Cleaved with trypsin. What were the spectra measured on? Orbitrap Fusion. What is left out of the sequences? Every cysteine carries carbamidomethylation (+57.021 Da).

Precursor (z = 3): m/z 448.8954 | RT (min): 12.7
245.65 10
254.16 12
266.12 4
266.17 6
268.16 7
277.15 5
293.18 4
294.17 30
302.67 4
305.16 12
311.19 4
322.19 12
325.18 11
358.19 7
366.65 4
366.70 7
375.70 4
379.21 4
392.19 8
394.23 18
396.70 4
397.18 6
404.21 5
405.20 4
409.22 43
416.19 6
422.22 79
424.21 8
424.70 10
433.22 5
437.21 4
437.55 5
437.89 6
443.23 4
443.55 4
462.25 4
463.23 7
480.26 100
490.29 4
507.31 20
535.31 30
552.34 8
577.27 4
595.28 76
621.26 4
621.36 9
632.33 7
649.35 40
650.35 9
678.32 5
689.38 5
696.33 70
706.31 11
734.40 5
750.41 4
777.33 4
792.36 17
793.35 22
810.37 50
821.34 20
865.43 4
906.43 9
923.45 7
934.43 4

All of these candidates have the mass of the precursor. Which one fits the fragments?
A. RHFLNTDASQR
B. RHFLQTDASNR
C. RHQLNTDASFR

RHQLNTDASFR, choice C. Matched b and y fragment ions: 1 for A, 1 for B and 14 for C.

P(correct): 99%
Fragment ions:
- y2, 322.19
- y3, 409.22
- y4, 480.26
- y5, 595.28
- y6, 696.33
- y7, 810.37
- y8, 923.45
- b2, 294.17
- b3, 422.22
- b4, 535.31
- b5, 649.35
- b5++, 325.18
- b7, 865.43
- b7++, 433.22
- y2-NH3, 305.16
- y3-NH3, 392.19
- y4-H2O, 462.25
- y4-NH3, 463.23
- y5-H2O, 577.27
- y6-H2O, 678.32
- y7-H2O, 792.36
- y7-NH3, 793.35
- y8-NH3, 906.43
- b3-H2O, 404.21
- b3-NH3, 405.20
- b5-NH3, 632.33
- b6-H2O++, 366.70
- b7-H2O++, 424.21
- b7-NH3++, 424.70
- a2, 266.17
- a3, 394.23
- a4, 507.31
- a5, 621.36
- int. HQ, 266.12